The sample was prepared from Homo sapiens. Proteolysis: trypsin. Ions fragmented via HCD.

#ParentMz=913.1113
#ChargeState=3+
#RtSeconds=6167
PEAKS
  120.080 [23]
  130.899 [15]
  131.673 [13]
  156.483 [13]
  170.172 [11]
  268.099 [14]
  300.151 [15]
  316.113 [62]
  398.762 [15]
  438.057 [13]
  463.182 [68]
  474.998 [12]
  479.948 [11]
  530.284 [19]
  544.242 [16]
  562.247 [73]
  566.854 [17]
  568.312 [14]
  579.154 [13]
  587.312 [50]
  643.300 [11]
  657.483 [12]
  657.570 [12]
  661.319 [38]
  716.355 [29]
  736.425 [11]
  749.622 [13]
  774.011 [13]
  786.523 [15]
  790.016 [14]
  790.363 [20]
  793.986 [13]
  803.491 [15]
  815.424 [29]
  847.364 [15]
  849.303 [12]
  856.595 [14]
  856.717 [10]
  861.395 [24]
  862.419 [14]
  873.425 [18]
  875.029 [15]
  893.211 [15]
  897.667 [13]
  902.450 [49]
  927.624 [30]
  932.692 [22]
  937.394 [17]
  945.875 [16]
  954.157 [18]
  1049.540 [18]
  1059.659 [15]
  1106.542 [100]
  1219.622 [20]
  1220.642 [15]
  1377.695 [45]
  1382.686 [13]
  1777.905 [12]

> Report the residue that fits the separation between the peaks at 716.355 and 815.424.
Between the peaks lies a gap of 99.069, matching valine (V), for which the residue mass is 99.068.

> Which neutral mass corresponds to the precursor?
Taking the proton mass 1.00728 off the m/z and then multiplying by 3 gives 2736.312 Da.

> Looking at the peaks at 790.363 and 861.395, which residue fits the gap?
The gap is 71.032, which matches alanine (A), residue mass 71.037.

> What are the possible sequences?
[Acetyl]-SADFVVEAIGDDVGTLGFSVEGPSQAK
Confidence: very strong

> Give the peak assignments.
y5 (530.284), y6 (587.312), y7 (716.355), y8 (815.424), y9 (902.450), y11 (1106.542), y12 (1219.622), y14 (1377.695), b3 (316.113), b4 (463.182), b5 (562.247), b6 (661.319), b7 (790.363), b8 (861.395), y18-H2O 2+ (873.425), b5-H2O (544.242), b6-H2O (643.300), immonium F (120.080)

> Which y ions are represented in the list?
y5, y6, y7, y8, y9, y11, y12 and y14.

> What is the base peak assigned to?
The m/z 1106.542 peak is y11, meaning the last 11 residues (GFSVEGPSQAK), charge 1+.